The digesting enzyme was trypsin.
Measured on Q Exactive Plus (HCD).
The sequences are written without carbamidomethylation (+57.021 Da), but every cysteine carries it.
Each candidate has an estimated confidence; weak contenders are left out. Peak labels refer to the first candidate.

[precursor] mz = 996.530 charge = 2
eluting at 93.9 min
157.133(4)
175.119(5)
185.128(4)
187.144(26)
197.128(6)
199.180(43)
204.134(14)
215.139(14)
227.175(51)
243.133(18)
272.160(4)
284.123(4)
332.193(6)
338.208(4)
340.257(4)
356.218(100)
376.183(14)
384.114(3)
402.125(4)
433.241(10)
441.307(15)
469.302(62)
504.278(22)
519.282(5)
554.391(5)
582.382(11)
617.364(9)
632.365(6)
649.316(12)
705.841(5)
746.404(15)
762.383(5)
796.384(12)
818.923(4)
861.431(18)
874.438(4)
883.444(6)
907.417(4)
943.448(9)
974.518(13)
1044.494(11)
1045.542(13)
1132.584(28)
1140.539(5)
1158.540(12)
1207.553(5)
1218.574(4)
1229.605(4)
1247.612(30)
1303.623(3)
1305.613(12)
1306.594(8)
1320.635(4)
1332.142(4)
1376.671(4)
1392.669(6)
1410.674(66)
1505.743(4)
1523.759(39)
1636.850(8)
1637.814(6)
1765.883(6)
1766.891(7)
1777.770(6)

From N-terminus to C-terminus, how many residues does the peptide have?
Residues: 18.

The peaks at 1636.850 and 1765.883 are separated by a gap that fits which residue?
Delta = 129.033; match: glutamate (E) (residue mass 129.043).

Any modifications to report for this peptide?
The answer is no.

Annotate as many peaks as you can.
- 204.13: y2
- 376.18: y4
- 504.28: y5
- 617.36: y6
- 746.40: y7
- 861.43: y8
- 974.52: y9
- 1132.58: y11
- 1247.61: y12
- 1410.67: y13
- 705.84: y13 2+
- 1523.76: y14
- 762.38: y14 2+
- 1636.85: y15
- 818.92: y15 2+
- 1765.88: y16
- 883.44: y16 2+
- 227.18: b2
- 356.22: b3
- 469.30: b4
- 582.38: b5
- 1229.61: y12-H2O
- 1392.67: y13-H2O
- 1505.74: y14-H2O
- 874.44: y16-H2O 2+
- 338.21: b3-H2O
- 199.18: a2
- 441.31: a4
- 554.39: a5
- 157.13: internal AI-CO
- 185.13: internal AI
- 215.14: internal IE-CO
- 243.13: internal IE
- 272.16: internal SAI
- 519.28: internal EIIY
- 1766.89: y16 isotope

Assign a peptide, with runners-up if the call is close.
{"LIEIIYDSAIDEIKGDGK": "confident"}

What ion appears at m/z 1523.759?
The signal at m/z 1523.759 corresponds to y14, namely the last 14 residues (IYDSAIDEIKGDGK), charge 1+.